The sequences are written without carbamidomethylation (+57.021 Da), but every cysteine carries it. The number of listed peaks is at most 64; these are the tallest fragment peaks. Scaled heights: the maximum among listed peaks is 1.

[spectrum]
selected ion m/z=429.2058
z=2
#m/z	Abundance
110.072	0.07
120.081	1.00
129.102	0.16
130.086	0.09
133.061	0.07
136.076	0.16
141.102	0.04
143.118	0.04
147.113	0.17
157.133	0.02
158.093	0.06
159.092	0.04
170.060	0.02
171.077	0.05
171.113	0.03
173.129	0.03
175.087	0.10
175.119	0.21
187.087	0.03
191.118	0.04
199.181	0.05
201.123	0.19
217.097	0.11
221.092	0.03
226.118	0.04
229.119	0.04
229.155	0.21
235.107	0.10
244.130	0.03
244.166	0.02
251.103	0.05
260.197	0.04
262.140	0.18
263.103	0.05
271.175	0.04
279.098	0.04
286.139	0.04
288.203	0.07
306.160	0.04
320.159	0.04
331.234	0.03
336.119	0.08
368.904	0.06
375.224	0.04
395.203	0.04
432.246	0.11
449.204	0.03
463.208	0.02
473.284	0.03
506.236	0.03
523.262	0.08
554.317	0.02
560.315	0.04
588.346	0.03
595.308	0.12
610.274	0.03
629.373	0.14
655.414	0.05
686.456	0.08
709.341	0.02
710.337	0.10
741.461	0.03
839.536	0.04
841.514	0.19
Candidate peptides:
- FDYGLDK 0.99
Modified residues: none | Chemical formula: C40H56N8O13 | Cleavages seen: 6 of 6 | Residues whose order the peaks leave open: none
Peak assignments: immonium F 120.081; y(1)-H2O 129.102; y(1)-NH3 130.086; immonium Y 136.076; int(GL-CO) 143.118; y(1) 147.113; int(GL) 171.113; int(LD-CO) 201.123; int(YG) 221.092; int(LD) 229.119; a(2) 235.107; y(2)-H2O 244.130; int(DY-CO) 251.103; y(2) 262.140; b(2) 263.103; int(DY) 279.098; int(GLD) 286.139; int(DYG) 336.119; y(3) 375.224; y(4) 432.246; int(DYGL) 449.204; y(5) 595.308; y(6) 710.337

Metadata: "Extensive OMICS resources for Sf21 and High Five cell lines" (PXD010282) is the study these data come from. Species in the dataset: Spodoptera frugiperda and Trichoplusia ni. Sample details: strain: Sf21; material: cells; extract: tryptic peptides, high pH reversed-phase prefractionated; method: MaxQuant Andromeda peak list, HCD FTMS. Enzyme: trypsin. Peaks come from MaxQuant's processed lists, in which most multiply charged fragments are given as 1+.